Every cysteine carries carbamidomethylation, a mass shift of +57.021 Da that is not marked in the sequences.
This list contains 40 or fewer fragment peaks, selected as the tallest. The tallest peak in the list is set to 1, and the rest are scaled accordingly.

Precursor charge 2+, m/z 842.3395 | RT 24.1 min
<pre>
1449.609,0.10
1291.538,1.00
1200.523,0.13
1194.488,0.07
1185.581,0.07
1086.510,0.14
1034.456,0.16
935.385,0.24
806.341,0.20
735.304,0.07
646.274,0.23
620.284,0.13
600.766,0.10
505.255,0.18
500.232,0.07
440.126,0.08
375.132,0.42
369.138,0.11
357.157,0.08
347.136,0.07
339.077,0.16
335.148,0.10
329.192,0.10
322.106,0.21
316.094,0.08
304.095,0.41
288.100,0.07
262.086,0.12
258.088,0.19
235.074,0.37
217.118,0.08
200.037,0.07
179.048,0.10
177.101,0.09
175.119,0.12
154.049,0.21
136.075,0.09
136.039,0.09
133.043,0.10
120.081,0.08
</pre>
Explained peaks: {"175.119": "y1 +R", "335.148": "y2 +C", "505.255": "y4 +AV", "620.284": "y5 +D", "735.304": "y6 +D", "806.341": "y7 +A", "935.385": "y8 +E", "1034.456": "y9 +V", "1194.488": "y10 +C", "1291.538": "y11 +P", "646.274": "y11(2+)", "1449.609": "y13 +SA", "235.074": "b2 +SM[+15.9949]", "322.106": "b3 +S", "304.095": "b3-H2O", "375.132": "b4-H2O", "357.157": "internal PCV", "133.043": "Imm-C(cam)"}
Call: SM[+15.9949]SAPCVEADDAVCR
Confidence in the match: 99%
Next best: none
Elemental formula: C64H106N20O27S3; Monoisotopic mass: 1682.6698 Da; Precursor error: -3.2 ppm; Organism: Homo sapiens; Measured neutral mass: 1682.664 Da; Residues whose order the peaks leave open: S1-M2, A12-V13

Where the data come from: The sample derives from Homo sapiens. Conditions of this sample: material: urine; clinical group: healthy; extract: protein fraction (ultrafiltration retentate, digested); fraction: fraction 3-5; method: LC-MS/MS, Q Exactive. Fragmented using HCD.